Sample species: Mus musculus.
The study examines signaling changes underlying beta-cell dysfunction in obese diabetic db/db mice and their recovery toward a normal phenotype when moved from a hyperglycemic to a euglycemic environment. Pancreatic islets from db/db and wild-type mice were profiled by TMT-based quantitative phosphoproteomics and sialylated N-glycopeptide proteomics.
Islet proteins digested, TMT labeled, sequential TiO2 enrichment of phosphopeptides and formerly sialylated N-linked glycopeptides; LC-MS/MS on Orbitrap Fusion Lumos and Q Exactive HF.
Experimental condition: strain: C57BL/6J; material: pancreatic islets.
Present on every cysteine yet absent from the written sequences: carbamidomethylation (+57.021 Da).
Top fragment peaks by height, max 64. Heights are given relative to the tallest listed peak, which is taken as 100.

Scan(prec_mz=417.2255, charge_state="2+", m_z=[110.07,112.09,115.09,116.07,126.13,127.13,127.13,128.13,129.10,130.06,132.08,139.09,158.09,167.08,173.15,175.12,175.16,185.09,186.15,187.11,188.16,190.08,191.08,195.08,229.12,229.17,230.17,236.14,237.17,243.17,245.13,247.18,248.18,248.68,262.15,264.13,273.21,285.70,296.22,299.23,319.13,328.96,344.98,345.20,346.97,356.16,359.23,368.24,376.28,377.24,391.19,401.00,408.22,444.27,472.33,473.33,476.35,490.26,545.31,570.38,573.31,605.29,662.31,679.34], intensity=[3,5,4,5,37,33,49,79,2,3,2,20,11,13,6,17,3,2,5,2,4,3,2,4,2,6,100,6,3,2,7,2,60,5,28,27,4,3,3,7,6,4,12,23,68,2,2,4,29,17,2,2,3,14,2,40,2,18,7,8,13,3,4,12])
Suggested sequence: no reliable match